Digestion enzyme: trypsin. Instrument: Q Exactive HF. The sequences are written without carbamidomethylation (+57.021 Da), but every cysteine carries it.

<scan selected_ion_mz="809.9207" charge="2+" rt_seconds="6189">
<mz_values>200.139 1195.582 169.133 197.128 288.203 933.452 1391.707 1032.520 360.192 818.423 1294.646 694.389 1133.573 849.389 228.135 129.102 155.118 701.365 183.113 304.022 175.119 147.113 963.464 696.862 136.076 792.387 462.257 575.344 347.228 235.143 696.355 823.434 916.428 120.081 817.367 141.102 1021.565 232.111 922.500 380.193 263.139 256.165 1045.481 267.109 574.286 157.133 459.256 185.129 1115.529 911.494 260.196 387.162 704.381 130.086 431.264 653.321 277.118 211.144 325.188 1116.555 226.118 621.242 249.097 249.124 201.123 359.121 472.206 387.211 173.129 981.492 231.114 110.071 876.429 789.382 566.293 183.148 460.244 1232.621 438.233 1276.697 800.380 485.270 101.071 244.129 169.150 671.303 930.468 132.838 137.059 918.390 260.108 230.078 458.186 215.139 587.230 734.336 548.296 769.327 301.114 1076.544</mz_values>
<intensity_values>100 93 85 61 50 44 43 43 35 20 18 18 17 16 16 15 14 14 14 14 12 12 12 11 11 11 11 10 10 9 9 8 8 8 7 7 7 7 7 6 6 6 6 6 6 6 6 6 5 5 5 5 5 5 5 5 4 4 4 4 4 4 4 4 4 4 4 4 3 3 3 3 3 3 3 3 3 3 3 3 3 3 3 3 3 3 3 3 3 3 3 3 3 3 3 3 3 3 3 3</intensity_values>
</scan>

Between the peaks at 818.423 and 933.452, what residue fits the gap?
That is a gap of 115.029, so it matches aspartate (D) (residue mass 115.027).

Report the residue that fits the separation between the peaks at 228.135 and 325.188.
Peak-to-peak difference 97.053; matches proline (P), residue mass 97.053.

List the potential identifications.
1. NIPVYVDNELDSIK	0.99

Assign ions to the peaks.
y1 at 147.113, y2 at 260.196, y3 at 347.228, y4 at 462.257, y5 at 575.344, y6 at 704.381, y7 at 818.423, y8 at 933.452, y9 at 1032.520, y10 at 1195.582, y11 at 1294.646, y12 at 1391.707, y12(2+) at 696.355, b2 at 228.135, b3 at 325.188, y1-H2O at 129.102, y1-NH3 at 130.086, y8-NH3 at 916.428, a2 at 200.139, PV-CO internal at 169.133, SI-CO internal at 173.129, SI-H2O internal at 183.113, IP-CO internal at 183.148, PV internal at 197.128, SI internal at 201.123, IP internal at 211.144, DN internal at 230.078, VY-CO internal at 235.143, VY internal at 263.139, DNE internal at 359.121, PVY internal at 360.192, VDNE internal at 458.186, PVYV internal at 459.256, DNEL internal at 472.206, PVYVD internal at 574.286, imm Y at 136.076, y12(2+) iso1 at 696.862